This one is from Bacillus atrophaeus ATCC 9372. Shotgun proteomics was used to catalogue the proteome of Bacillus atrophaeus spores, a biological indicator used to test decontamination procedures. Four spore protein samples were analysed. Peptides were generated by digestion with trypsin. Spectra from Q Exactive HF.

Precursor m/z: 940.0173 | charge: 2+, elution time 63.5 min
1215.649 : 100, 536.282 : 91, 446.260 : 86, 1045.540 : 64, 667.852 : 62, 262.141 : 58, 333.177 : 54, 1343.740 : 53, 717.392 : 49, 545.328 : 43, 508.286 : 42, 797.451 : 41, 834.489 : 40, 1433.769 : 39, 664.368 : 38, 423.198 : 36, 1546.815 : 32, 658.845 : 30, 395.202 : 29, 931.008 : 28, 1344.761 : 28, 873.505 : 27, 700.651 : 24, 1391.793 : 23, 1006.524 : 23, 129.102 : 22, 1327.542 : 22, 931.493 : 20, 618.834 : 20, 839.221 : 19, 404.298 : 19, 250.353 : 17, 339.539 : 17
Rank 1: IGDHLKGIGDQTVVIADK
ID confidence: almost certain
PTMs: none
Formula: C82H139N23O27
Precursor mass error: -0.5 ppm
Explained intensity: 83%
Peak assignments:
262.141 y2
333.177 y3
446.260 y4
545.328 y5
873.505 y8
1045.540 y10
1215.649 y12
1343.740 y13
797.451 y15++
423.198 b4
536.282 b5
664.368 b6
834.489 b8
1006.524 b10
667.852 b13++
1433.769 b14
717.392 b14++
129.102 y1-H2O
658.845 b13-H2O++
395.202 a4
508.286 a5
931.008 prec-H2O++
931.493 prec-NH3++